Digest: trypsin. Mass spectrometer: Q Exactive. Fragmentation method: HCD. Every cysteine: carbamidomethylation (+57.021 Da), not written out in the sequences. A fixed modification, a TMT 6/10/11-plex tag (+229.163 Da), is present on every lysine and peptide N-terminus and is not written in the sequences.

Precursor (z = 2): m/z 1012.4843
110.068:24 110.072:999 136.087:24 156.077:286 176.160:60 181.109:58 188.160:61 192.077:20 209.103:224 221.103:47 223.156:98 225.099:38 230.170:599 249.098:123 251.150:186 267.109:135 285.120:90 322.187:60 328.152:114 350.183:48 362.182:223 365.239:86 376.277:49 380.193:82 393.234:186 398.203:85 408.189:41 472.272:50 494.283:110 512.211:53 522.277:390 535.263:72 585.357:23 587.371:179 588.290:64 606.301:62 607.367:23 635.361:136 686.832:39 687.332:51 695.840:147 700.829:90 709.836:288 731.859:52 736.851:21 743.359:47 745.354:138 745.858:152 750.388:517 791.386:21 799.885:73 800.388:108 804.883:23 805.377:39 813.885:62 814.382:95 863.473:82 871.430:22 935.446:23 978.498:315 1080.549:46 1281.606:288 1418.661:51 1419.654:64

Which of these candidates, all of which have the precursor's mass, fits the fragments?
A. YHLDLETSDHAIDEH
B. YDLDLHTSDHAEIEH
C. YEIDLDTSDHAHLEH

YEIDLDTSDHAHLEH, choice C.

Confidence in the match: firm, 99%
What each peak is: 110.072 imm(H), 156.077 y1, 181.109 internal HA-CO, 209.103 internal HA, 223.156 internal HL-CO, 230.170 intact tag, 251.150 internal HL, 267.109 y2-H2O, 285.120 y2, 322.187 internal AHL, 365.239 a1, 380.193 y3-H2O, 393.234 b1, 398.203 y3, 494.283 a2, 522.277 b2, 535.263 y4, 588.290 y5-H2O, 606.301 y5, 607.367 a3, 635.361 b3, 700.829 b10-H2O^2, 709.836 b10^2, 743.359 y6, 745.354 b11^2, 745.858 b11^2 isotope, 750.388 b4, 804.883 b12-H2O^2, 805.377 b12-H2O^2 isotope, 813.885 b12^2, 814.382 b12^2 isotope, 863.473 b5, 978.498 b6, 1281.606 b9, 1418.661 b10, 1419.654 b10 isotope